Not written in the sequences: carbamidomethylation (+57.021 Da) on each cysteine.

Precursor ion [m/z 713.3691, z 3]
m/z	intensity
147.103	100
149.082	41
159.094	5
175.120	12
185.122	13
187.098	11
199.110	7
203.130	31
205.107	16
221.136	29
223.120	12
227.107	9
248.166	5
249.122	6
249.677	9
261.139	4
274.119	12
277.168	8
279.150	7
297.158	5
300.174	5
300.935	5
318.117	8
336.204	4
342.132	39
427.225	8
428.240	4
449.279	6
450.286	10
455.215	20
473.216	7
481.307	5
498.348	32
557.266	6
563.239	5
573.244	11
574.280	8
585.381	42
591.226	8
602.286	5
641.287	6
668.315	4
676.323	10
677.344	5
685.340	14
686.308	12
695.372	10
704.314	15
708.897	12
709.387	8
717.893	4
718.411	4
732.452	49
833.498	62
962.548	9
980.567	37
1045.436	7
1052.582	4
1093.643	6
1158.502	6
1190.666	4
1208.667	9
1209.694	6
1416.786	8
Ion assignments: 159.09 imm(W); 175.12 y1; 249.68 y4^2; 318.12 b3; 342.13 internal-PED; 481.31 y4-17; 498.35 y4; 563.24 a5; 585.38 y5; 591.23 b5; 602.29 internal-PEDLF; 676.32 a6; 686.31 b6-18; 704.31 b6; 708.90 y12-18^2; 709.39 y12-17^2; 717.89 y12^2; 732.45 y6; 833.50 y7; 962.55 y8-18; 980.57 y8; 1045.44 b9; 1093.64 y9; 1158.50 b10; 1190.67 y10-18; 1208.67 y10; 1416.79 y12-18
Ranked matches:
* MGESWIPEDLFTFSPILR [almost certain]
Modifications: none | Theoretical neutral mass: 2137.0554 Da | Share of listed intensity explained: 48% | Source protein: Heme A synthase COX15 (COX15, Q7KZN9) | Location: 296-313 | Observed mass: 2137.085 Da

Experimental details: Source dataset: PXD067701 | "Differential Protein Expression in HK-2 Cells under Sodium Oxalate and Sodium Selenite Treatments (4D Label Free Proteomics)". Taxonomy: Homo sapiens. The sample: strain: HK-2; material: cells; treatment: sodium oxalate. The protein sample was treated with trypsin for digestion. Tandem mass spectra were obtained on Q Exactive by means of HCD fragmentation.